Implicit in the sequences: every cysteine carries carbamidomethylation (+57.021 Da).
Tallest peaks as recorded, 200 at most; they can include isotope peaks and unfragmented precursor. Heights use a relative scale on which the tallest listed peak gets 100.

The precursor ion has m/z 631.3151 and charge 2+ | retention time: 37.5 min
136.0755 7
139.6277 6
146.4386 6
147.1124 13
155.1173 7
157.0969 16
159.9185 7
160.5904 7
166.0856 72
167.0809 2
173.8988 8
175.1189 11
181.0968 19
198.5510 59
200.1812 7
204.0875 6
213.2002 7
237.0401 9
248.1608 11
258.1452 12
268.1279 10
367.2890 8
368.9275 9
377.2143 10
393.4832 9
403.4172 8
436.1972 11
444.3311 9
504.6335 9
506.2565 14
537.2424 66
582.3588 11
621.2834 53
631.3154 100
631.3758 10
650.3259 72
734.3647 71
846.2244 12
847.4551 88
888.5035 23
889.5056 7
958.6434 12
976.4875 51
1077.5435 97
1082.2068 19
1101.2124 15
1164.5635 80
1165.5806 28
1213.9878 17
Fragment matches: y1 +R at 175.1189; y3 +TT at 377.2143; y4 +E at 506.2565; y5 +D at 621.2834; y6 +I at 734.3647; y7 +L at 847.4551; y8 +E at 976.4875; y9 +T at 1077.5435; y10 +S at 1164.5635; b2-H2O at 167.0809; b3-H2O at 268.1279; a2 at 157.0969; a3 at 258.1452; parent(2+) at 631.3154
Best hit: PSTELIDETTR (high, 99%)
Mods: none
Bonds covered: 9 of 10
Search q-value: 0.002
Observed mass: 1260.616 Da

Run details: The sample was obtained from Schistosoma mansoni. Protease used: trypsin. Spectra were acquired on Q Exactive HF.